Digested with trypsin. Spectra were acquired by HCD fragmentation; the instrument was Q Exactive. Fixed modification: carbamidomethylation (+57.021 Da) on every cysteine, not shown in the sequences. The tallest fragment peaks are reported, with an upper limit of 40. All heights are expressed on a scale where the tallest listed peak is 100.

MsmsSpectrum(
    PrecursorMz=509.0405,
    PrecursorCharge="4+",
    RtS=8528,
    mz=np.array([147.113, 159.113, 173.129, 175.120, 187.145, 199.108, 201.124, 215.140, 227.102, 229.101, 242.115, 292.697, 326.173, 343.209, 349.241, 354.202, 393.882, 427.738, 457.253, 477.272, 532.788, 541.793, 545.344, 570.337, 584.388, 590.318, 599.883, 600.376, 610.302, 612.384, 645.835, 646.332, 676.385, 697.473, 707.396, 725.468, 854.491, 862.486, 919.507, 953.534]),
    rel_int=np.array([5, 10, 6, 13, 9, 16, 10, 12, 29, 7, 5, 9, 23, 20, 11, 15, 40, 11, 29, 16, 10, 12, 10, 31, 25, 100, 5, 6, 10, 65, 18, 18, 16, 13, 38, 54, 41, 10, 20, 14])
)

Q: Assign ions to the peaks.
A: 175.120 y1, 343.209 y3, 457.253 y4, 570.337 y5, 707.396 y6, 354.202 y6++, 427.738 y7++, 953.534 y8, 477.272 y8++, 541.793 y9++, 590.318 y10++, 393.882 y10+++, 215.140 b2, 612.384 b6, 725.468 b7, 532.788 y9-H2O++, 645.835 y11-H2O++, 646.332 y11-NH3++, 187.145 a2, 584.388 a6, 697.473 a7, 199.108 int. EP-CO, 227.102 int. EP, 326.173 int. PEV, 610.302 int. PEVFH

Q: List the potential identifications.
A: {"TLRAGLLEPEVFHLNPAR": 0.99}